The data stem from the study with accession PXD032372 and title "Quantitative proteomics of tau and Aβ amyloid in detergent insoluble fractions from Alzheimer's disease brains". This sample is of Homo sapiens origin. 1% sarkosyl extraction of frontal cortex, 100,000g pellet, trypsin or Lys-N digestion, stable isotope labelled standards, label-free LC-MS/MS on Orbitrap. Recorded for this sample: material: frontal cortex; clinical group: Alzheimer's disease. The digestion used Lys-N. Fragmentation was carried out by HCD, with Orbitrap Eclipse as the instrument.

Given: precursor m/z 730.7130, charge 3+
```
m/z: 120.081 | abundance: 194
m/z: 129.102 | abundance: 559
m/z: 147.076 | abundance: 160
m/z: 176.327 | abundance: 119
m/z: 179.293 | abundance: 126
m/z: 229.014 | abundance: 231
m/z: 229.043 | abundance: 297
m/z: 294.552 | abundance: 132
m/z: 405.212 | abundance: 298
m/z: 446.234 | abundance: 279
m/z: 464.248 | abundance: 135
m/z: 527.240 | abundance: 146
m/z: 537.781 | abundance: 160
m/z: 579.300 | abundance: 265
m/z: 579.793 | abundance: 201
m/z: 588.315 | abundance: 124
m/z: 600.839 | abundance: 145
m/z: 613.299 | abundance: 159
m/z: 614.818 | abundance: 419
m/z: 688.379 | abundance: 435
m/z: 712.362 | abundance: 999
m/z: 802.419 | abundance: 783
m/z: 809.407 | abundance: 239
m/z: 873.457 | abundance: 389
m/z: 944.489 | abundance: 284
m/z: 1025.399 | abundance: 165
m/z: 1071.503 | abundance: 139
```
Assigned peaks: 688.379 (y6); 802.419 (y8); 873.457 (y9); 944.489 (y10); 613.299 (b5); 712.362 (b6); 809.407 (b7); 405.212 (b7(2+)); 537.781 (b10(2+)); 579.300 (b11-H2O(2+)); 579.793 (b11-NH3(2+)); 614.818 (b12-H2O(2+)); 464.248 (internal PPPAT)
Sequence: KPSQD(cam)VPPPATAAAGGPPHPQL - 30%
Measured neutral mass: 2189.117 Da